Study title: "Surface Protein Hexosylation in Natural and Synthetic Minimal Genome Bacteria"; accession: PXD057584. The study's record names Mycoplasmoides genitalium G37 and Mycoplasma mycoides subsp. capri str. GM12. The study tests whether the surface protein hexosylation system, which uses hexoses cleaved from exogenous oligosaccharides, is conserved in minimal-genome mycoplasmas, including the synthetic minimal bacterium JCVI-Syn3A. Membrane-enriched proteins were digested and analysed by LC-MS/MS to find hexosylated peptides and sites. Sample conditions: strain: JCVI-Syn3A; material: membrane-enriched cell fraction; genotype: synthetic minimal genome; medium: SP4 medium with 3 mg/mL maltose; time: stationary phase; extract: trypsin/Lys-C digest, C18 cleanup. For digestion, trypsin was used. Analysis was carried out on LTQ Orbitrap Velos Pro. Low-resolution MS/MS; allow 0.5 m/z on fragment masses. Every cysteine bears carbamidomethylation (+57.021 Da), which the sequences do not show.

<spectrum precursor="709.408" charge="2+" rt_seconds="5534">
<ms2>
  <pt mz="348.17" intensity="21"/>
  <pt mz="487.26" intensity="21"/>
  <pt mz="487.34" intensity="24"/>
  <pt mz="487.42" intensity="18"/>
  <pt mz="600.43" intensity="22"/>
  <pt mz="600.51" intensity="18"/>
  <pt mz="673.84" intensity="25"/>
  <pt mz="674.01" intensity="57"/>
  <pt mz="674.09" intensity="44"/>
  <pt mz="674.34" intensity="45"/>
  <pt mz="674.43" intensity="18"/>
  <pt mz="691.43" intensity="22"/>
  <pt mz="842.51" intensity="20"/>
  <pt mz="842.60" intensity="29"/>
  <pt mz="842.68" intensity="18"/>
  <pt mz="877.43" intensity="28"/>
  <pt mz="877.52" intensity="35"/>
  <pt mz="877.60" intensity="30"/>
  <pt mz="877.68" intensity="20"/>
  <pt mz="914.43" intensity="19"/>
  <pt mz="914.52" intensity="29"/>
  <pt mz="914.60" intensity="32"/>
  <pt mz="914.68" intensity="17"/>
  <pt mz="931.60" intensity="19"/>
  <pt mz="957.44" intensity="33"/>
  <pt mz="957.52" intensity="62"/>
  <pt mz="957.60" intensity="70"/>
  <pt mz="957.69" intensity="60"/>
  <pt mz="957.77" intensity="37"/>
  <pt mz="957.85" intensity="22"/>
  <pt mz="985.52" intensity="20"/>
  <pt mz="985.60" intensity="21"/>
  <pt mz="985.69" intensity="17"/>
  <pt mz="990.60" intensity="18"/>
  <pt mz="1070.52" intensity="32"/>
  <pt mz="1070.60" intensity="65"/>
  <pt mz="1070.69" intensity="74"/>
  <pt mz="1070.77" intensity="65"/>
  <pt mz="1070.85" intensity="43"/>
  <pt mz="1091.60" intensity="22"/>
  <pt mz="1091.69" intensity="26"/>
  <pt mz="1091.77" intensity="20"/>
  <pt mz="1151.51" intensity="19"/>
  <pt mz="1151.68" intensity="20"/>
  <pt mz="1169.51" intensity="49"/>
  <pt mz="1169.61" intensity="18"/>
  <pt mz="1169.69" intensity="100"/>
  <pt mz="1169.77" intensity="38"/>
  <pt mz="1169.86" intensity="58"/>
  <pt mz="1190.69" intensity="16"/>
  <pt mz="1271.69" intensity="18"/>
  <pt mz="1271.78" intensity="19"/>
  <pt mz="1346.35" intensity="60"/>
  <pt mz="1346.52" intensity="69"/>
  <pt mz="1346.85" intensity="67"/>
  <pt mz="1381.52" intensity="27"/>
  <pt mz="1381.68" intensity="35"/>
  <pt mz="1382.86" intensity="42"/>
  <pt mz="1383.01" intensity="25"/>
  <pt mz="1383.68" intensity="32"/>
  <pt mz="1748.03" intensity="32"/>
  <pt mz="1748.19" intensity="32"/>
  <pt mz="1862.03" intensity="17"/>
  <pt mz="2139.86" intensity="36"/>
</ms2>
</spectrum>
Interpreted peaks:
| m/z | ion |
|---|---|
| 487.34 | y4 |
| 600.43 | y5 +L |
| 842.60 | y7 +NQ |
| 957.60 | y8 +D |
| 1070.69 | y9 +L |
| 1169.69 | y10 +V |
| 348.17 | b3 +TFV |
| 931.60 | b8 |
| 1271.78 | b11 +NLL |
| 1151.68 | y10-18 |
| 914.52 | b8-17 |
Top hit: TFVLDNQLNLLK, highly likely
PTMs: none | Backbone bonds with an ion: 7 of 11 | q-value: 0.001 | From protein: thioredoxin-dependent peroxiredoxin (TS59_0054, A0AAE2EJN1) | Observed mass: 1416.801 Da | Termini: one end was not made by the enzyme | Order not fixed by the main ion series: T1-F2, N6-Q7, N9-L11